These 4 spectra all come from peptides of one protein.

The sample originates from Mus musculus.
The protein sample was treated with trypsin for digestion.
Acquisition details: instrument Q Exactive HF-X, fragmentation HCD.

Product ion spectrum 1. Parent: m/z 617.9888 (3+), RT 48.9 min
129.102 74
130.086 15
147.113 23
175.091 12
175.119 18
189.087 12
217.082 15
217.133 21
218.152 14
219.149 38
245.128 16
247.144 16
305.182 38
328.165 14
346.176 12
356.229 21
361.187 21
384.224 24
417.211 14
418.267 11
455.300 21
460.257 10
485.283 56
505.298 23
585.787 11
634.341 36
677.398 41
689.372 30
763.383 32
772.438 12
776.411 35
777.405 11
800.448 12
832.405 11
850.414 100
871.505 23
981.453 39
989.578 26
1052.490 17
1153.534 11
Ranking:
#1 VKQVPFTAMSEESISAK, 0.99
What each peak is:
  147.113 y1
  218.152 y2
  305.182 y3
  418.267 y4
  505.298 y5
  634.341 y6
  763.383 y7
  850.414 y8
  981.453 y9
  1052.490 y10
  1153.534 y11
  356.229 b3
  455.300 b4
  871.505 b8
  129.102 y1-H2O
  130.086 y1-NH3
  832.405 y8-H2O
  219.149 b4-H2O(2+)
  189.087 internal SE-CO
  217.082 internal SE
  217.133 internal PF-CO
  245.128 internal PF
  328.165 internal PFT-H2O
  346.176 internal PFT
  417.211 internal PFTA

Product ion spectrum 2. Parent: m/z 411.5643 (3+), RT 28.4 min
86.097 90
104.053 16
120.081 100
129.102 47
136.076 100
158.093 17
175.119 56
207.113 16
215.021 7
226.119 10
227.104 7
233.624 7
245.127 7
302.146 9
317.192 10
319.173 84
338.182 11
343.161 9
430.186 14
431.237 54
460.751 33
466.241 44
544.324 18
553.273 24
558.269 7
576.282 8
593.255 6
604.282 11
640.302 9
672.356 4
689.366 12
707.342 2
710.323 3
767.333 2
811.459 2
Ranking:
#1 KMQSTLINAAR, 0.99
What each peak is:
  175.119 y1
  317.192 y3
  431.237 y4
  544.324 y5
  576.282 b5
  689.366 b6
  158.093 y1-NH3
  558.269 b5-H2O
  86.097 imm L/I
  104.053 imm M

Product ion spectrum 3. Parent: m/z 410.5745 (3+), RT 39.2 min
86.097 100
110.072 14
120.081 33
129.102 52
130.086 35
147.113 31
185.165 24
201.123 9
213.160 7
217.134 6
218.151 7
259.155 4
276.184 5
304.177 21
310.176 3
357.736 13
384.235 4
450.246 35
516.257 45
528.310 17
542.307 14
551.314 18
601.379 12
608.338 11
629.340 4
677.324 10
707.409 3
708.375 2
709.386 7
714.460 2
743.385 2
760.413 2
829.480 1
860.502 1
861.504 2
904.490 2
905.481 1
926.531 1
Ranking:
#1 RFPDLNRLAK, 0.99
What each peak is:
  147.113 y1
  218.151 y2
  601.379 y5
  714.460 y6
  357.736 y6(2+)
  304.177 b2
  516.257 b4
  629.340 b5
  743.385 b6
  450.246 b7(2+)
  542.307 b9(2+)
  129.102 y1-H2O
  130.086 y1-NH3
  201.123 y2-NH3
  276.184 a2
  384.235 internal LNR
  86.097 imm L/I
  120.081 imm F

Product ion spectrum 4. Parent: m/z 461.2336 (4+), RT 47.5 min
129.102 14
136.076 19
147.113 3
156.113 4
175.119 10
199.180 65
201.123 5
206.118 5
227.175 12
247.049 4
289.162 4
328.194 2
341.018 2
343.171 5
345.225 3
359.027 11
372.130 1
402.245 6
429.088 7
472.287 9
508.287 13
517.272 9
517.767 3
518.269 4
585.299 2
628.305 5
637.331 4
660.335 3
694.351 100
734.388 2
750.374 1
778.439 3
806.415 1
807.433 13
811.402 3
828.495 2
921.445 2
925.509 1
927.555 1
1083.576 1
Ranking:
#1 RADFSTKDIYQDLNR, 0.99
What each peak is:
  175.119 y1
  289.162 y2
  402.245 y3
  517.272 y4
  750.374 y12(2+)
  343.171 b3
  806.415 b7
  921.445 b8
  517.767 b9(2+)
  628.305 y5-NH3
  136.076 imm Y

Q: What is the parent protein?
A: DNA mismatch repair protein Msh2 (Msh2, P43247).

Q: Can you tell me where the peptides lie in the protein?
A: RADFSTKDIYQDLNR (229-243), RFPDLNRLAK (383-392), KMQSTLINAAR (491-501), VKQVPFTAMSEESISAK (891-907).

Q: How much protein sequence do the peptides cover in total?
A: Together they cover 53 out of 935 residues (6%).